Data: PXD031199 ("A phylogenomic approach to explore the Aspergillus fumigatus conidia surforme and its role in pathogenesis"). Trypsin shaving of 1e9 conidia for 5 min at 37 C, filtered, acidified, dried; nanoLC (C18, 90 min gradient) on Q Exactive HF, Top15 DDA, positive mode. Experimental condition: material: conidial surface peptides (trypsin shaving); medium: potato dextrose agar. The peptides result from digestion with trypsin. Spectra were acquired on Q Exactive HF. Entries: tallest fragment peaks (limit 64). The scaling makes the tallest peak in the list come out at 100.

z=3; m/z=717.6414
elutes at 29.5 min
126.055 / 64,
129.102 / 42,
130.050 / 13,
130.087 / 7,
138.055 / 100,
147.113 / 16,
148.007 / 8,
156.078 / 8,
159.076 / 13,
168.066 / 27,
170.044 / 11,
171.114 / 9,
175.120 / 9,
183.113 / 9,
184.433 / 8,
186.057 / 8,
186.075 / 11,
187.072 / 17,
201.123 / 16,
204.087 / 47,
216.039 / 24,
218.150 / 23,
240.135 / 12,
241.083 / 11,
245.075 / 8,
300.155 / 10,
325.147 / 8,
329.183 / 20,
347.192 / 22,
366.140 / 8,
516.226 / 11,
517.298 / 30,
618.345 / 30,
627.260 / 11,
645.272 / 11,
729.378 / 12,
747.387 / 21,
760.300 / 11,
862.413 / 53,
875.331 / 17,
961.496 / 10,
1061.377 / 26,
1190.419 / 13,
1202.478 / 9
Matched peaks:
* 147.113 = y1 +K
* 218.150 = y2 +A
* 347.192 = y3 +E
* 517.298 = y5 +GL
* 618.345 = y6 +T
* 747.387 = y7 +E
* 862.413 = y8 +D
* 516.226 = b4
* 645.272 = b5 +E
* 760.300 = b6 +D
* 875.331 = b7 +D
* 129.102 = y1-H2O
* 130.087 = y1-NH3
* 201.123 = y2-NH3
* 329.183 = y3-H2O
* 729.378 = y7-H2O
* 240.135 = b2-H2O
* 627.260 = b5-H2O
* 159.076 = int. TG
* 171.114 = int. GL
* 187.072 = int. GE
* 245.075 = int. ED
* 300.155 = int. GLE
ID: KEEEEDDGEEVDETGLEAK (confident)
Formula: C86H135N21O43
Calculated mass: 2149.9023 Da
Intensity explained: 49%
Bonds covered: 11 of 18
Neutral mass: 2149.902 Da
Residues whose order the peaks leave open: K1-E4, G8-V11, G15-L16